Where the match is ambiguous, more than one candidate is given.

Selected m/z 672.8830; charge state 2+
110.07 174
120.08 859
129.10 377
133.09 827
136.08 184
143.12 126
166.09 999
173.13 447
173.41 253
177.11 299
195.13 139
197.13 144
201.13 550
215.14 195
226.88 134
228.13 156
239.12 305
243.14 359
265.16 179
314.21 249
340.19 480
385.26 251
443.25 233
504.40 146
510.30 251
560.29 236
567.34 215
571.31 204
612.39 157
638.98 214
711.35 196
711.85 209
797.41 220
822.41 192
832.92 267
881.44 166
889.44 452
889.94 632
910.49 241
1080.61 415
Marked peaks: 166.09 is y1, 265.16 is y2, 201.13 is b2, 314.21 is b3, 443.25 is b4, 571.31 is b5, 797.41 is b7, 910.49 is b8, 1080.61 is b10, 173.13 is a2, 340.19 is internal PEI, 510.30 is internal PEILG, 120.08 is Imm-F
Best match: SLLEQPEILGVF (99%)
Modifications: none
Chemical formula: C63H101N13O19
Mass error: +13.2 ppm
Cleavages seen: 8 of 11
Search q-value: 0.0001
Order not fixed by the main ion series: S1-L2, P6-E7, L9-G10

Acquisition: The protease here was trypsin. Spectra from Orbitrap Fusion, fragmentation method HCD.